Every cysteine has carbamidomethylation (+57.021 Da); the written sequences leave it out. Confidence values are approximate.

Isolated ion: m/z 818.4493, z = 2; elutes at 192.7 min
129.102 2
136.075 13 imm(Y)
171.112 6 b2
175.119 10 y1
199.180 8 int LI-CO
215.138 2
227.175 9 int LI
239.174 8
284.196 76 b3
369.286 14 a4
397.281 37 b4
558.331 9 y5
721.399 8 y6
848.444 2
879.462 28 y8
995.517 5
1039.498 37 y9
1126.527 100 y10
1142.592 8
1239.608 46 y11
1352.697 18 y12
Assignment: GLILLSCGTYGNVLR
Confidence in the match: 0.99
Modified residues: only the fixed ones; Matched intensity: 94%; Measured neutral mass: 1634.884 Da; Residues the ladder does not order: G1-L2, G8-T9, G11-L14

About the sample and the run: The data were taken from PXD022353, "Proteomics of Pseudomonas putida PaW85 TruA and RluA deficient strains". Sample origin: Pseudomonas putida KT2440. Peptides were produced with trypsin as the protease. Recorded on LTQ Orbitrap XL.